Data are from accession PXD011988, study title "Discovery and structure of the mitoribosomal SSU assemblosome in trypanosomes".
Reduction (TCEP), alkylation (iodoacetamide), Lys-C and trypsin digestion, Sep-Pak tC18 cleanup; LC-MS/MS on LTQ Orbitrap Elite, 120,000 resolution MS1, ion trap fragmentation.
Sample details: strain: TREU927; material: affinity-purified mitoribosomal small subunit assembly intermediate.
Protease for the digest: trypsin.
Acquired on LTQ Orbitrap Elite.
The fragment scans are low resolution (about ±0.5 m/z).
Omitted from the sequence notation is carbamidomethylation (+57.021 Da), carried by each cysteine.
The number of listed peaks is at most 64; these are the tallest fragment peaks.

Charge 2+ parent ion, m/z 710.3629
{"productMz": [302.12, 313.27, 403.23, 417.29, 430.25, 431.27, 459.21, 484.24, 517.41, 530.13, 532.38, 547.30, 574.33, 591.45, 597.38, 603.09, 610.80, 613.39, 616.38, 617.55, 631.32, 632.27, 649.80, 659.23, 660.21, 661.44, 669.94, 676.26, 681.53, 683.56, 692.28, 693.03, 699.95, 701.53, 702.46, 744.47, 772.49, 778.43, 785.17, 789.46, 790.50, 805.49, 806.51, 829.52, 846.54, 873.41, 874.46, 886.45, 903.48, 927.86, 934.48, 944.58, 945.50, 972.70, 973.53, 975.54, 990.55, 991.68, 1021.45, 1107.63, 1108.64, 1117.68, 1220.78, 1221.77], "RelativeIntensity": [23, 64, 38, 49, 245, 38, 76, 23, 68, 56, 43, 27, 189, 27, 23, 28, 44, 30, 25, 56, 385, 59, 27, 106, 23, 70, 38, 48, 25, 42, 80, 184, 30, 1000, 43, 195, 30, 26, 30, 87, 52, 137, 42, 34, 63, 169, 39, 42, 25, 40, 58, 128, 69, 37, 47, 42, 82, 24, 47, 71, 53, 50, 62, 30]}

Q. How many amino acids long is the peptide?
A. 14 residues.

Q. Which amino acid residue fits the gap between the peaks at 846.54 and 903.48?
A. Subtraction gives 56.94, which matches the residue mass of glycine (G) (57.02).

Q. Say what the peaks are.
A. 430.25 is y(4); 517.41 is y(5); 574.33 is y(6); 631.32 is y(7); 744.47 is y(8); 873.41 is y(9); 944.58 is y(10); 1107.63 is y(11); 1220.78 is y(12); 313.27 is b(3); 547.30 is b(5); 789.46 is b(7); 846.54 is b(8); 903.48 is b(9); 990.55 is b(10); 613.39 is y(7)-H2O; 459.21 is b(4)-NH3; 659.23 is b(6)-NH3; 772.49 is b(7)-NH3; 829.52 is b(8)-NH3; 886.45 is b(9)-NH3; 973.53 is b(10)-NH3; 701.53 is precursor-H2O^2; 431.27 is y(4) iso1; 632.27 is y(7) iso1; 660.21 is b(6)-NH3 iso1; 790.50 is b(7) iso1; 874.46 is y(9) iso1; 945.50 is y(10) iso1; 991.68 is b(10) iso1; 1108.64 is y(11) iso1; 1221.77 is y(12) iso1

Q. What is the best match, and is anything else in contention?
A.
1. QALYAELGGSPSAR - secure

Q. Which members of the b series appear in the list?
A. b3, b5, b7, b8, b9 and b10.